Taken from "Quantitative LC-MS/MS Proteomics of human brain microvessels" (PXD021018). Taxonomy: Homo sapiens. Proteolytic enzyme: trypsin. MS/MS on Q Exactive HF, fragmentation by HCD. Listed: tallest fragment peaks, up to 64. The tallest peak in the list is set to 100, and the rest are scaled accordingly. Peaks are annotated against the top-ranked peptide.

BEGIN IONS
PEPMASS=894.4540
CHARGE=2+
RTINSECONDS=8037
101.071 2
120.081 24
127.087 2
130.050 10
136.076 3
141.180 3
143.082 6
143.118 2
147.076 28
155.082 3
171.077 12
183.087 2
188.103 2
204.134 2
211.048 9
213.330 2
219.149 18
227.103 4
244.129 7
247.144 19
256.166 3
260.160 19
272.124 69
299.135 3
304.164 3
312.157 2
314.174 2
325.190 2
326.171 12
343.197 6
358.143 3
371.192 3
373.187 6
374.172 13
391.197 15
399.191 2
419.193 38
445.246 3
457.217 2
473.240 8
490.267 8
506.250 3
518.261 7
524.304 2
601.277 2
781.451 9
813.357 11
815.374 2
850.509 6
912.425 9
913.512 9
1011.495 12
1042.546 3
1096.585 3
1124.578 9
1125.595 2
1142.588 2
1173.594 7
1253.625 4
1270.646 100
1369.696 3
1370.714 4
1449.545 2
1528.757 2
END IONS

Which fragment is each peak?
y1 = 147.08, y2 = 260.16, y8 = 913.51, y9 = 1042.55, y10 = 1173.59, y11 = 1270.65, b3 = 272.12, b4 = 419.19, b5 = 518.26, b14 = 1528.76, y1-NH3 = 130.05, y11-NH3 = 1253.63, a3 = 244.13, a4 = 391.20, a5 = 490.27, int. VF-CO = 219.15, int. VF = 247.14, int. PDV = 312.16, int. DVV = 314.17, int. PME = 358.14, int. PDVVL = 524.30, int. PMESR = 601.28, Imm-Q = 101.07, Imm-F = 120.08

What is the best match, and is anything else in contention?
{"GDVFVPMESRPDVVLQ": "99%"}

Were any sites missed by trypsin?
None.